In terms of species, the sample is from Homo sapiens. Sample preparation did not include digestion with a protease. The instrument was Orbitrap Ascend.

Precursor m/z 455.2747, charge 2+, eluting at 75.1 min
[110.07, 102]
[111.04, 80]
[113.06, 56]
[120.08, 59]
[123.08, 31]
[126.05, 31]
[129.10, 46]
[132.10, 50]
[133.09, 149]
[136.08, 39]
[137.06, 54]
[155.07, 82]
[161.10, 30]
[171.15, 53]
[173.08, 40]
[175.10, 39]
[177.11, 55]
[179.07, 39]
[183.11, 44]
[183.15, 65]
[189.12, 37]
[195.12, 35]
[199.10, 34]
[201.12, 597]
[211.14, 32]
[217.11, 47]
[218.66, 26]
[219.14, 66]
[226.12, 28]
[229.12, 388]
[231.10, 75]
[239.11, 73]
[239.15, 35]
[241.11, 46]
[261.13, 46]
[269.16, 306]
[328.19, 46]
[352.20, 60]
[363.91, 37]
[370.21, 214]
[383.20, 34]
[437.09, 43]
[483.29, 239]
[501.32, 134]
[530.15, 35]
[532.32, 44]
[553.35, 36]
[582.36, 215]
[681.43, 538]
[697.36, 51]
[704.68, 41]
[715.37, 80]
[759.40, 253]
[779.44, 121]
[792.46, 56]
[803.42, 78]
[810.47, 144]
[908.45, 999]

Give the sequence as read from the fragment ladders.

The precursor m/z of 455.2747 at charge 2+ translates to a neutral mass of 908.535 Da.

We read the y series from the C-terminus, starting from water plus a proton (19.018):
y1 132.10: +113.08 = L/I
y2 269.16: +137.06 = H
y3 370.21: +101.05 = T
y4 483.29: +113.08 = L/I
y5 582.36: +99.07 = V
y6 681.43: +99.07 = V
y7 810.47: +129.04 = E
What remains between the final y ion and the whole peptide (MH+)? 99.07 = V

b ions read from the N-terminal end; the starting point is a proton (1.007):
b2 229.12: +228.11 = a gap consistent with D + L/I, or E + V, or M + P
b3 328.19: +99.07 = V

The matching sequence is VEVVITHL, which has a calculated mass of 908.533 Da. Note that the steps do not separate L from I.

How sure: 0.99
Marked peaks:
110.07,immonium H
132.10,y1
201.12,a2
229.12,b2
239.11,internal TH
269.16,y2
328.19,b3
352.20,y3-H2O
370.21,y3
483.29,y4
582.36,y5
681.43,y6
792.46,y7-H2O
810.47,y7